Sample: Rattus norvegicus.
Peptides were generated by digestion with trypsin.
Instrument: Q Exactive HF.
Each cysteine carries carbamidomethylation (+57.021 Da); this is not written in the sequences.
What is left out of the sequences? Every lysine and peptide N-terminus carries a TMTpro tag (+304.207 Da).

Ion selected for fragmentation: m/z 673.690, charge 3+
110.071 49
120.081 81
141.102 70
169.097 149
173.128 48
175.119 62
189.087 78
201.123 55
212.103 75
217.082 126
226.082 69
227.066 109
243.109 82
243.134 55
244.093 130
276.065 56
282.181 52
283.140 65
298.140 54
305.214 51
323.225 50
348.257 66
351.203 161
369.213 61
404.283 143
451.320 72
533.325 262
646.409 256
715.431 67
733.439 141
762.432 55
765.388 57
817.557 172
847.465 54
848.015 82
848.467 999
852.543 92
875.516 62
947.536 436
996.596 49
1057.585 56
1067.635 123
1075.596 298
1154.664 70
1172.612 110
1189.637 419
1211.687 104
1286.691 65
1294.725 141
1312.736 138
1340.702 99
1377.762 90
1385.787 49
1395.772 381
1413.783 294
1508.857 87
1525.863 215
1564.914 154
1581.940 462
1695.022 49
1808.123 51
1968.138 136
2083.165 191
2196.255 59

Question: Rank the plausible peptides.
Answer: VELSDVQNPAISISEN, 0.99

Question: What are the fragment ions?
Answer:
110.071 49 ?
120.081 81 ?
141.102 70 int(PA-CO)
169.097 149 int(PA)
173.128 48 int(LS-CO)
175.119 62 ?
189.087 78 int(SE-CO)
201.123 55 int(LS)
212.103 75 int(NP)
217.082 126 int(SE)
226.082 69 ?
227.066 109 ?
243.109 82 int(QN)
243.134 55 int(EL)
244.093 130 y2-H2O+
276.065 56 ?
282.181 52 int(PAI)
283.140 65 int(NPA)
298.140 54 ?
305.214 51 tag ion
323.225 50 ?
348.257 66 ?
351.203 161 ?
369.213 61 int(PAIS)
404.283 143 b1+
451.320 72 ?
533.325 262 b2+
646.409 256 b3+
715.431 67 b4-H2O+
733.439 141 b4+
762.432 55 ?
765.388 57 ?
817.557 172 ?
847.465 54 ?
848.015 82 ?
848.467 999 b5+
852.543 92 ?
875.516 62 ?
947.536 436 b6+
996.596 49 ?
1057.585 56 b7-H2O+
1067.635 123 ?
1075.596 298 b7+
1154.664 70 ?
1172.612 110 b8-NH3+
1189.637 419 b8+
1211.687 104 ?
1286.691 65 b9+
1294.725 141 ?
1312.736 138 ?
1340.702 99 b10-NH3+
1377.762 90 ?
1385.787 49 ?
1395.772 381 ?
1413.783 294 ?
1508.857 87 ?
1525.863 215 ?
1564.914 154 ?
1581.940 462 ?
1695.022 49 ?
1808.123 51 ?
1968.138 136 ?
2083.165 191 ?
2196.255 59 ?

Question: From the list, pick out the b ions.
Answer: b1, b2, b3, b4, b5, b6, b7, b8 and b9.

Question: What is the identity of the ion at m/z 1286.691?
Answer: It is b9+ at m/z 1286.691: the first 9 residues (VELSDVQNP), charge 1+.

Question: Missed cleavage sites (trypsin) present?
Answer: There are none.

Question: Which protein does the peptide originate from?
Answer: Very-long-chain (3R)-3-hydroxyacyl-CoA dehydratase (Hacd3, A6J5D7), residues 23 to 38.